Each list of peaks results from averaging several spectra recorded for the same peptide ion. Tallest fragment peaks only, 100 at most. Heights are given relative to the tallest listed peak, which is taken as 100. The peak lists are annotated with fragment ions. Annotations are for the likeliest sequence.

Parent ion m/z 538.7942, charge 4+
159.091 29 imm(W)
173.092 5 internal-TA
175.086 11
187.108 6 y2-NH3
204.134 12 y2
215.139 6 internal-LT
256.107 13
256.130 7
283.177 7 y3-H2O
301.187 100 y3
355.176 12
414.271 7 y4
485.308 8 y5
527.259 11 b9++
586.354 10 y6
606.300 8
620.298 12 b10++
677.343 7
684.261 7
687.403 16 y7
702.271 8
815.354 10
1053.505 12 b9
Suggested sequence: HFIRTPDDAWLLTTAIPGK
Match probability: 90%
Other contenders: -
Molecular formula: C100H154N26O27
Calculated monoisotopic mass: 2151.1477 Da
Bonds covered: 8 of 18
Stretches of unproven order: H1-A9, G18-K19

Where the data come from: Biological source: Escherichia coli. Fragmentation was carried out by HCD.